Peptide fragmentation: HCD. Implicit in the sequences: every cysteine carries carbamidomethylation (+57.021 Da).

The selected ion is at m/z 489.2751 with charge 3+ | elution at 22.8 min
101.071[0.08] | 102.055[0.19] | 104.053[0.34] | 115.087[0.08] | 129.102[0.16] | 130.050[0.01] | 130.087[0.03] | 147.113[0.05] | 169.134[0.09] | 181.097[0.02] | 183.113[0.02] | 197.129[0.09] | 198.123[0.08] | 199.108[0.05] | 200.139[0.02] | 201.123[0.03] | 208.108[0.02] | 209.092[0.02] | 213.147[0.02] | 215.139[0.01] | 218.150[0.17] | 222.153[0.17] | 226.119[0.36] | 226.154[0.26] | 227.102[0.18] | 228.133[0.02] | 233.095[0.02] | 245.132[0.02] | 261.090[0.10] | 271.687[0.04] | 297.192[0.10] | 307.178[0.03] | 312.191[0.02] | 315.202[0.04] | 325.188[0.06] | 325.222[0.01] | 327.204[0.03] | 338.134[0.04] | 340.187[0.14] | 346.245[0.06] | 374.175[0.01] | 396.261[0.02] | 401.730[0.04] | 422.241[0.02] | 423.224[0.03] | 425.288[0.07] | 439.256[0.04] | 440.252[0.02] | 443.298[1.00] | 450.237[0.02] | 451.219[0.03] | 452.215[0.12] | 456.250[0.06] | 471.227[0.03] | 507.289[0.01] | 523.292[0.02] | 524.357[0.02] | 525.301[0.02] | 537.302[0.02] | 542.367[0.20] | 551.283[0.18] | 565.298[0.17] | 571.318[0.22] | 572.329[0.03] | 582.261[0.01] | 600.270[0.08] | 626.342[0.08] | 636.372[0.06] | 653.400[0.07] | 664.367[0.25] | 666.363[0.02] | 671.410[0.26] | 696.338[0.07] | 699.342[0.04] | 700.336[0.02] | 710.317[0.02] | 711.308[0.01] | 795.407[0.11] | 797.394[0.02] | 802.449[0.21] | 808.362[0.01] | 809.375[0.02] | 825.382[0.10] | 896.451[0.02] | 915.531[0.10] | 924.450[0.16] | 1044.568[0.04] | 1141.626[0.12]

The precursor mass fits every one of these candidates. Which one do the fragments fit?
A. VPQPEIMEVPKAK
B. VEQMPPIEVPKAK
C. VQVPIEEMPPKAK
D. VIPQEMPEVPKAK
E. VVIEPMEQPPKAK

VPQPEIMEVPKAK, choice A.

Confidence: 98%
Matched peaks:
  147.113 y1
  218.150 y2
  346.245 y3
  443.298 y4
  222.153 y4++
  542.367 y5
  271.687 y5++
  671.410 y6
  802.449 y7
  401.730 y7++
  915.531 y8
  1044.568 y9
  1141.626 y10
  571.318 y10++
  456.250 y12+++
  197.129 b2
  325.188 b3
  422.241 b4
  551.283 b5
  664.367 b6
  795.407 b7
  924.450 b8
  129.102 y1-H2O
  130.087 y1-NH3
  200.139 y2-H2O
  201.123 y2-NH3
  425.288 y4-H2O
  653.400 y6-H2O
  327.204 y6-H2O++
  626.342 y11-H2O++
  307.178 b3-H2O
  169.134 a2
  297.192 a3
  636.372 a6
  896.451 a8
  198.123 int PQ-CO
  199.108 int PE-CO
  209.092 int PE-H2O
  226.119 int PQ
  226.154 int PK
  227.102 int PE
  233.095 int ME-CO
  245.132 int IM
  261.090 int ME
  325.222 int VPK
  340.187 int PEI
  374.175 int EIM
  396.261 int VPKA
  452.215 int PQPE
  471.227 int PEIM
  565.298 int PQPEI
  600.270 int PEIME
  696.338 int PQPEIM
  699.342 int PEIMEV
  101.071 Q immonium
  102.055 E immonium
  104.053 M immonium